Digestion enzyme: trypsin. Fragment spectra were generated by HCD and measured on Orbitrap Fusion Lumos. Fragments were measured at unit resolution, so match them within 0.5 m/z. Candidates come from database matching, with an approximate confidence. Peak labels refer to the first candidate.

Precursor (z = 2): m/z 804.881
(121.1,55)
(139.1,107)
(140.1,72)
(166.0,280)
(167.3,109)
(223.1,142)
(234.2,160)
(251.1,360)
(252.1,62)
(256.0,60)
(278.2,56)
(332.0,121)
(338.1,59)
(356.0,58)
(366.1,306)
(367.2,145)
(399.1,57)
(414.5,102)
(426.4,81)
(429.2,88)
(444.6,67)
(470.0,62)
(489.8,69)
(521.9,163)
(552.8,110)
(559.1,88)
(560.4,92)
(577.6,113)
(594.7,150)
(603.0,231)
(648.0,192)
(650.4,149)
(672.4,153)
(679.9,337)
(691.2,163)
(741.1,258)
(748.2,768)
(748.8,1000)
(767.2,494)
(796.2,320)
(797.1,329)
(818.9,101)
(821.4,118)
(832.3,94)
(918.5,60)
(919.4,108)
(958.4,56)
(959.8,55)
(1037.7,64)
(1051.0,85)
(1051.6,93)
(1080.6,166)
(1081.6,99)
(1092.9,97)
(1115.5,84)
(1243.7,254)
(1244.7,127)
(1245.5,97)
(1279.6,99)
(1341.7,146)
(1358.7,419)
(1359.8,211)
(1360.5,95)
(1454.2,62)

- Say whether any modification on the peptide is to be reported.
  None to report.

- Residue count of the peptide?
  12 residues in total.

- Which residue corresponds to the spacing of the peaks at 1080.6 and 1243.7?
  Peak-to-peak difference 163.1; matches tyrosine (Y), residue mass 163.1.

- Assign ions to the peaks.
    223.1 a2
  234.2 b2-NH3
  251.1 b2
  338.1 a3
  366.1 b3
  679.9 y10²⁺
  748.8 y11²⁺
  796.2 precursor-H2O²⁺
  821.4 b6
  958.4 b7
  1080.6 y8
  1081.6 y8 isotope
  1243.7 y9
  1244.7 y9 isotope
  1341.7 y10-NH3
  1358.7 y10
  1359.8 y10 isotope

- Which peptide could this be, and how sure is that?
  IHDYYEHRYQGK
Confidence: 0.99
Could also be: none found

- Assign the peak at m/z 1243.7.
  The peak at m/z 1243.7 is the ion y9, which here means the last 9 residues (YYEHRYQGK), charge 1+.

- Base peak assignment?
  At m/z 748.8: y11²⁺, corresponding to the last 11 residues (HDYYEHRYQGK), charge 2+.

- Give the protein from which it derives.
  Potassium/sodium hyperpolarization-activated cyclic nucleotide-gated channel 1 (Hcn1, O88704), residues 420 to 431; number of other genes with the same peptide: 2.

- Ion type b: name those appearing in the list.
  b2, b3, b6 and b7.